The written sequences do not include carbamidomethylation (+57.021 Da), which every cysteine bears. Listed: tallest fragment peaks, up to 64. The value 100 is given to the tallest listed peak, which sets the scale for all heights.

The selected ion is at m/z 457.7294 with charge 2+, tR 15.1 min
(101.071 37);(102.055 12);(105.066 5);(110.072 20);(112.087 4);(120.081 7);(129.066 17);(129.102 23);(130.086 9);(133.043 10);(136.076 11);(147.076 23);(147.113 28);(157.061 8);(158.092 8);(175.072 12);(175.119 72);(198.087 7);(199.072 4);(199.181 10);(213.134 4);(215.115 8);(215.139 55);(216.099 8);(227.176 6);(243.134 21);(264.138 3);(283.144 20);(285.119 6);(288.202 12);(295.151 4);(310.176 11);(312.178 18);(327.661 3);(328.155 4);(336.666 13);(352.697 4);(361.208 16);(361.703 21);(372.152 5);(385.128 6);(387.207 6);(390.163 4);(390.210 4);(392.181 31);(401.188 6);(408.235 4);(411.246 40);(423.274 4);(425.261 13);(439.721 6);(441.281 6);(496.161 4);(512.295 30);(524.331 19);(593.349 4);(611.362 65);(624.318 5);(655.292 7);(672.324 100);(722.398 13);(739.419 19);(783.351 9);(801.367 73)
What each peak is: y1 175.119; y2 288.202; y3 425.261; y4 512.295; y5 672.324; y5^2 336.666; y6 801.367; y6^2 401.188; b2 243.134; y1-NH3 158.092; y3-NH3 408.235; y5-NH3 655.292; y5-H2O^2 327.661; y5-NH3^2 328.155; y6-H2O 783.351; y6-H2O^2 392.181; a2 215.139; int CSH 385.128; immonium E 102.055; immonium H 110.072; immonium R-NH3 112.087; immonium C(cam) 133.043
Peptide candidates:
  IECSHIR 0.99
Modified residues: only the fixed ones
Elemental formula: C37H63N13O12S
Monoisotopic mass: 913.4440 Da
Error: +0.3 ppm
Share of listed intensity explained: 49%
Bonds covered: 6 of 6
From protein: Nucleolar protein 16 (NOP16, Q9Y3C1)
Location: 34-40
Organism: Homo sapiens

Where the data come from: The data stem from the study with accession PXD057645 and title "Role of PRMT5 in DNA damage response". Material from Homo sapiens was analysed. The study examines PRMT5, a symmetric arginine dimethyltransferase, and its interacting nuclear and mitochondrial proteins in human cells, and evaluates arginine methylation of these partners. Digestion of the proteins employed trypsin. Acquisition details: instrument Orbitrap Exploris 240, fragmentation HCD.